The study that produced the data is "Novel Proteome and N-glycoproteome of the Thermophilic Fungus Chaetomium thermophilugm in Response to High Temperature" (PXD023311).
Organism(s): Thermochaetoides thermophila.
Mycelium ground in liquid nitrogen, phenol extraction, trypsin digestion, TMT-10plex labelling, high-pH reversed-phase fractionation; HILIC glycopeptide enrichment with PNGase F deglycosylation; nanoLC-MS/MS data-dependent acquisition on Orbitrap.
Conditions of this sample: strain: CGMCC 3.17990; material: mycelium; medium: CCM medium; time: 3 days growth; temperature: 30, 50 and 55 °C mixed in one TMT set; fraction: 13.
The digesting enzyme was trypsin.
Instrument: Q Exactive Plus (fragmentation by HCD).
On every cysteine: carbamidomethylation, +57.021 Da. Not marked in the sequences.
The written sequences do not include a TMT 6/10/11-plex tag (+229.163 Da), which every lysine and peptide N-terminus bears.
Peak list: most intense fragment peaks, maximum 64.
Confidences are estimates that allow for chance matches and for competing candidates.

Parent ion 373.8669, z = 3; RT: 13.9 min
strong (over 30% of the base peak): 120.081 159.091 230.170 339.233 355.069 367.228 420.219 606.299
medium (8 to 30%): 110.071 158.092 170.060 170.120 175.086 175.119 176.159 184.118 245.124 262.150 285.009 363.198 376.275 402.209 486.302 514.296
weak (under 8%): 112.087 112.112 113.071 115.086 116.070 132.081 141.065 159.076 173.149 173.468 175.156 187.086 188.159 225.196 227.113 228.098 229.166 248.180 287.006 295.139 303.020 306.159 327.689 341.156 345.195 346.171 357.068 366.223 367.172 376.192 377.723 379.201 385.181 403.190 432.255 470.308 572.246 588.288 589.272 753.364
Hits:
- HFWGTSR (almost certain, 99%)
Elemental formula: C49[13C]4H75N14[15N]O12
Calculated mass: 1118.5824 Da
Bonds covered: 6 of 6
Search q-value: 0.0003
Protein match: Alkaline phosphatase (CTHT_0027060, G0S6W0)
Order not shown by the fragments: none
Assigned peaks: 367.228 is b1; 120.081 is immonium F; 159.091 is immonium W; 420.219 is y4; 230.170 is tag ion; 339.233 is a1; 606.299 is y5; 514.296 is b2; 175.119 is y1; 245.124 is y2-NH3; 486.302 is a2; 184.118 is b1(2+); 402.209 is y4-H2O; 110.071 is immonium H; 158.092 is y1-NH3; 363.198 is y3; 262.150 is y2; 403.190 is y4-NH3; 295.139 is y5-NH3(2+); 112.087 is immonium R-NH3; 346.171 is y3-NH3; 379.201 is b4(2+); 589.272 is y5-NH3; 588.288 is y5-H2O; 159.076 is int GT; 753.364 is y6; 141.065 is int GT-H2O